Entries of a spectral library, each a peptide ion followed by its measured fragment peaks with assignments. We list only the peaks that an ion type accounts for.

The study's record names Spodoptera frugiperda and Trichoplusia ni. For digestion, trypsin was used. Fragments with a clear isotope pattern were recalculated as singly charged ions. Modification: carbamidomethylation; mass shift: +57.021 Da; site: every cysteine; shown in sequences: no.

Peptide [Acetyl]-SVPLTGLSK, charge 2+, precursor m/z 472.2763
129.102 29 y1-H2O+
130.086 16 y1-NH3+
147.113 32 y1+
183.149 100 int. PL-CO
211.108 84 b2-H2O+
211.144 61 int. PL
216.135 15 y2-H2O+
234.145 40 y2+
258.146 13 int. GLS
272.161 16 int. LTG
312.192 17 int. PLT
326.171 14 b3+
347.229 12 y3+
349.215 46 y7-H2O++
369.213 33 int. PLTG
404.250 52 y4+
482.298 37 int. PLTGL
505.298 233 y5+
569.327 17 int. PLTGLS
600.371 13 y6-H2O+
618.382 165 y6+
697.420 27 y7-H2O+
715.435 999 y7+
Confidence in the match: almost certain